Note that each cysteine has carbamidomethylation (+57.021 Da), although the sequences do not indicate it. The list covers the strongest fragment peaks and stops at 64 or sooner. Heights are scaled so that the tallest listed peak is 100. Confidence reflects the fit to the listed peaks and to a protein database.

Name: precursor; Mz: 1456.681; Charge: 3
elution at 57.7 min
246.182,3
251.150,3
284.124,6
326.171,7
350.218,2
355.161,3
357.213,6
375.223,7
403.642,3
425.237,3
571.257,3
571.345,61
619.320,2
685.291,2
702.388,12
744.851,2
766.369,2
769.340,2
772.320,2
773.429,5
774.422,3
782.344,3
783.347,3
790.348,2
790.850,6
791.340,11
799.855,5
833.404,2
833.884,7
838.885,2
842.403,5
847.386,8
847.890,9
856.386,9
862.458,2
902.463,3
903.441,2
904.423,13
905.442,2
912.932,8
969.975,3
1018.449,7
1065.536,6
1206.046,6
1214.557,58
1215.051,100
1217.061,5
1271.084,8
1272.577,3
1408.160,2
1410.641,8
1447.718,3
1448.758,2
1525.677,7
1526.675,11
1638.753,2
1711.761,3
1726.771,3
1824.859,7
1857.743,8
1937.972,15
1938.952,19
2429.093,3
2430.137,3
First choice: HVEGTECLQASQCTLLIPEGAGGSFSIDSEEYEAMPVEVK
Probability: 90%
Alternative assignments: none in contention
Modified residues: only the fixed ones
Molecular formula: C186H291N47O68S3
Intensity explained: 60%
Bonds covered: 12 of 39
From protein: Acylglycerol kinase, mitochondrial (AGK, Q53H12)
Residues: 359-398
Species: Homo sapiens
Order taken from the database: H1-L16, P18-S26, S29-E31, P36-V37, V39-K40
Fragment assignments:
246.182,3 <y2+>
251.150,3 <unknown>
284.124,6 <internal PEG>
326.171,7 <internal PVE>
350.218,2 <unknown>
355.161,3 <internal PEGA>
357.213,6 <y3-H2O+>
375.223,7 <y3+>
403.642,3 <unknown>
425.237,3 <internal PVEV>
571.257,3 <unknown>
571.345,61 <y5+>
619.320,2 <unknown>
685.291,2 <unknown>
702.388,12 <y6+>
744.851,2 <unknown>
766.369,2 <unknown>
769.340,2 <unknown>
772.320,2 <unknown>
773.429,5 <y7+>
774.422,3 <unknown>
782.344,3 <unknown>
783.347,3 <unknown>
790.348,2 <unknown>
790.850,6 <unknown>
791.340,11 <unknown>
799.855,5 <unknown>
833.404,2 <unknown>
833.884,7 <unknown>
838.885,2 <unknown>
842.403,5 <unknown>
847.386,8 <unknown>
847.890,9 <unknown>
856.386,9 <unknown>
862.458,2 <unknown>
902.463,3 <y8+>
903.441,2 <unknown>
904.423,13 <unknown>
905.442,2 <unknown>
912.932,8 <unknown>
969.975,3 <unknown>
1018.449,7 <unknown>
1065.536,6 <y9+>
1206.046,6 <y23-NH3++>
1214.557,58 <y23++>
1215.051,100 <y23++ M+1>
1217.061,5 <unknown>
1271.084,8 <y24++>
1272.577,3 <unknown>
1408.160,2 <unknown>
1410.641,8 <y12+>
1447.718,3 <unknown>
1448.758,2 <unknown>
1525.677,7 <y13+>
1526.675,11 <y13+ M+1>
1638.753,2 <y14+>
1711.761,3 <unknown>
1726.771,3 <unknown>
1824.859,7 <unknown>
1857.743,8 <unknown>
1937.972,15 <unknown>
1938.952,19 <unknown>
2429.093,3 <unknown>
2430.137,3 <unknown>

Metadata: The material is from Homo sapiens. Fragmentation type: HCD.